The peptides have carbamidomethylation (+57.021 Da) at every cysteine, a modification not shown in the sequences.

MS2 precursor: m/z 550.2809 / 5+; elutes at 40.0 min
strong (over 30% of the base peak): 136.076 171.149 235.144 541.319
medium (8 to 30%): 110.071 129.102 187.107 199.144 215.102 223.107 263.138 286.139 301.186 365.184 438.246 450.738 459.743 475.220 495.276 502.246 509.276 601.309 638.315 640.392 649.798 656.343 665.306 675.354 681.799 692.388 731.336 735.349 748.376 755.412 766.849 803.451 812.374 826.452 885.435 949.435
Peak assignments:
110.071: H immonium
129.102: y1-H2O
136.076: Y immonium
171.149: a2
187.107: VS internal
199.144: b2
215.102: DV internal
235.144: VY-CO internal
263.138: VY internal
286.139: DVA internal
301.186: y3-CH4SO
365.184: y3
438.246: y4-CH4SO
475.220: y7^2
502.246: y4
601.309: y5-CH4SO
649.798: y10-CH4SO^2
665.306: y5
681.799: y10^2
731.336: y11^2
748.376: y6-CH4SO
766.849: y12^2
812.374: y6
885.435: y7-CH4SO
949.435: y7
Sequence: VVYVARNAKDVAVSYYHFYHM(ox)AK
Match confidence: 90%
Alternatives: n/a
Mods: oxidation on M21
Molecular formula: C128H187N33O33S
Theoretical neutral mass: 2746.3690 Da
Mass error: -0.3 ppm
Share of listed intensity explained: 75%
Measured neutral mass: 2746.368 Da

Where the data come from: Sample species: Homo sapiens. Digestion was done with trypsin. The spectra were recorded with HCD fragmentation.